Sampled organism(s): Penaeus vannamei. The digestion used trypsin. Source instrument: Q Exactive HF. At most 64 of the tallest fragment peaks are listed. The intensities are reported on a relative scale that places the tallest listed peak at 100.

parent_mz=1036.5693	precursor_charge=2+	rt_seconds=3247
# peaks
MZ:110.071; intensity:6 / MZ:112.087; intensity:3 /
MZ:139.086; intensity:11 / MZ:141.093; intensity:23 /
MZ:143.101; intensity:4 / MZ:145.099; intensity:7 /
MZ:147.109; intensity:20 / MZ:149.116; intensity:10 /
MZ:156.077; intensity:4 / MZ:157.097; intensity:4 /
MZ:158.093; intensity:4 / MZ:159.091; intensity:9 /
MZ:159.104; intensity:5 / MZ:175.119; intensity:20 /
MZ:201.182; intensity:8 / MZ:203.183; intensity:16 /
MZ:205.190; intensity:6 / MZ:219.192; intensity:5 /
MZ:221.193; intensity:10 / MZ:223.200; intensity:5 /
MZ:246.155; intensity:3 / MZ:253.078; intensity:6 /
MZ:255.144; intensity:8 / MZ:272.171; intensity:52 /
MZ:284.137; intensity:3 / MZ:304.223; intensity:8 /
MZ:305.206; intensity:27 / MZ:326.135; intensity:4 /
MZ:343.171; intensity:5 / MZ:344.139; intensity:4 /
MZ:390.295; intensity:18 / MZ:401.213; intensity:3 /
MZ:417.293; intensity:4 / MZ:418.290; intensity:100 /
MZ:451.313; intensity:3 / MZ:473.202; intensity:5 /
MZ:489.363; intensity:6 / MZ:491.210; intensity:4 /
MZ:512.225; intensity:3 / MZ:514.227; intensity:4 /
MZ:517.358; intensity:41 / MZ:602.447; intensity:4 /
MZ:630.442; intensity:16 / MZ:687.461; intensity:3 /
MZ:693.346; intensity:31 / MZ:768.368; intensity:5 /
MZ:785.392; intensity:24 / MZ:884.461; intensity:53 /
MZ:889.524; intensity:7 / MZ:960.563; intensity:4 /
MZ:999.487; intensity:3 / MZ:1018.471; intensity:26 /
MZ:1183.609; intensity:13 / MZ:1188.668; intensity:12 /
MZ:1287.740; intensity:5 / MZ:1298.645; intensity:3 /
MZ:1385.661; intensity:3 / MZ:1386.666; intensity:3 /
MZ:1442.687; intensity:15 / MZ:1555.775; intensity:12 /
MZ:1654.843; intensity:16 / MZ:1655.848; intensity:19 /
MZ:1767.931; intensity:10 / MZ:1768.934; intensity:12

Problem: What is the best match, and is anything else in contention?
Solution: (itraq8)-IVLGSDALDVPWTEPR
Probability correct: 99%

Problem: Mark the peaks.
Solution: 112.087 = imm. R-17; 158.093 = y1-17; 159.091 = imm. W; 175.119 = y1; 255.144 = y2-17; 272.171 = y2; 284.137 = PW internal; 390.295 = a1; 401.213 = y3; 418.290 = b1; 489.363 = a2; 514.227 = PWTE internal; 517.358 = b2; 602.447 = a3; 630.442 = b3; 687.461 = b4; 693.346 = y12^2; 768.368 = y6-17; 785.392 = y6; 884.461 = y7; 889.524 = b6; 960.563 = b7; 999.487 = y8; 1183.609 = y10; 1188.668 = b9; 1287.740 = b10; 1298.645 = y11; 1385.661 = y12; 1386.666 = y12 isotope; 1442.687 = y13; 1555.775 = y14; 1654.843 = y15; 1655.848 = y15 isotope

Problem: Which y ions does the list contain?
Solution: y1, y2, y3, y6, y7, y8, y10, y11, y12, y13, y14 and y15.

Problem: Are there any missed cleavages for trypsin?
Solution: No, none.

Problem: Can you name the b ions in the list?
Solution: b1, b2, b3, b4, b6, b7, b9 and b10.

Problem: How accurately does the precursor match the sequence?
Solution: The error is -0.8 ppm, given a calculated m/z of 1036.5701.